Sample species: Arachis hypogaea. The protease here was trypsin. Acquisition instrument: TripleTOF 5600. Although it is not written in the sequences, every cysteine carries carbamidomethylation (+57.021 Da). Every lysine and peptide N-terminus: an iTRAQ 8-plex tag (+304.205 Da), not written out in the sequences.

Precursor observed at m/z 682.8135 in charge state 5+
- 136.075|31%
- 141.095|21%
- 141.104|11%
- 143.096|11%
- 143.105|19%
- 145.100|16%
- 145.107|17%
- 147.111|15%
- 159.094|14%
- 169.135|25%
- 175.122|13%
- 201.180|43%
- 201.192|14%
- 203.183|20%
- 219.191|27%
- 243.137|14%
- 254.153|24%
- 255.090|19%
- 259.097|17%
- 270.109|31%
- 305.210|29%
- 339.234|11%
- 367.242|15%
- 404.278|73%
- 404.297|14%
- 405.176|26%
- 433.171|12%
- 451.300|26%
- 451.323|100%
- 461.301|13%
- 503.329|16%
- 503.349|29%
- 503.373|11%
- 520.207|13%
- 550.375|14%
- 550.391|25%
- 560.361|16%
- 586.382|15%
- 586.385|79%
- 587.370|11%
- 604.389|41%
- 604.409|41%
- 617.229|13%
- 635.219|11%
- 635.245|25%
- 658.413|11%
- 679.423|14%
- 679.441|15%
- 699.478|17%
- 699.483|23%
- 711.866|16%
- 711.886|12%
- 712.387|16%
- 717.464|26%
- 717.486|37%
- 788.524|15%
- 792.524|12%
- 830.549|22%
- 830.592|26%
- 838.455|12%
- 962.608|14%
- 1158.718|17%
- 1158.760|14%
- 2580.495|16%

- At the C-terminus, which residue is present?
  It is lysine (K).

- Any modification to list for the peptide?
  The answer is no.

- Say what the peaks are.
  451.323 is y1 +K, 550.391 is y2 +V, 679.423 is y3 +E, 792.524 is y4 +L, 962.608 is y6 +GI, 1158.760 is y8 +PV, 2580.495 is y18, 404.278 is b1 +V, 503.349 is b2 +V, 604.389 is b3 +T, 717.486 is b4 +I, 830.549 is b5 +L, 586.385 is b3-18, 699.478 is b4-18, 254.153 is int(PVG), 270.109 is int(PGD), 433.171 is int(PGDY), 520.207 is int(PGDYS), 788.524 is int(LELK), 136.075 is Imm-Y

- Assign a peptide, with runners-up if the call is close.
  * VVTILPGDYSDLELKPVGILEVK (near certain, 99%)

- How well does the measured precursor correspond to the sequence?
  Theoretical m/z = 682.8123, thus error = +1.7 ppm.

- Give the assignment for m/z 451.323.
  Identity of m/z 451.323: y1 - the last residue (K), charge 1+.